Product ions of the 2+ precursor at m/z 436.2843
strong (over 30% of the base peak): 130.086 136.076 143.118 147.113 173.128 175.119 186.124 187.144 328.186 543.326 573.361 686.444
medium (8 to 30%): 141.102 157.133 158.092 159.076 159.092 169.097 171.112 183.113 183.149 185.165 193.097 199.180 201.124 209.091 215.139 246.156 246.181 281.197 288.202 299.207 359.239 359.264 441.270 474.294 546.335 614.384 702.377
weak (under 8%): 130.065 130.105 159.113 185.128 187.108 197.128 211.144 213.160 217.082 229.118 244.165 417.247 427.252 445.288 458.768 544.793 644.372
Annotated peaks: y1 at 147.113, y2 at 246.181, y3 at 359.264, y4 at 474.294, y5 at 573.361, y6 at 686.444, b2 at 186.124, b3 at 299.207, y1-NH3 at 130.086, b2-NH3 at 169.097, b3-H2O at 281.197, int. IVD at 328.186, int. VDLV at 427.252, int. IVDL at 441.270
First choice: GKIVDLVK [99%]
Calculated mass: 870.5539 Da
Matched intensity: 42%
From protein: Alpha-1-antitrypsin (SERPINA1, P01009)
Protein's organism: Homo sapiens
Stretches of unproven order: G1-K2

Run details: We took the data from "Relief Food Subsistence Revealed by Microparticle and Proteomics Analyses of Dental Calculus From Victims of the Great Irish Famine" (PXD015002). The origin of the sample is Homo sapiens. Proteomic and microparticle analysis of archaeological dental calculus from famine victims buried at a nineteenth-century workhouse, aimed at reconstructing diet variability. Dietary proteins (e.g. milk, egg) were identified in calculus from individual skeletons, with extraction and injection blanks run to monitor contamination. Decalcified dental calculus extracted in an ancient protein clean lab, digested by modified FASP with trypsin; LC-MS/MS on Q Exactive HF coupled to ACQUITY UPLC M-Class. Sample conditions: material: dental calculus (archaeological). The sample was digested using trypsin.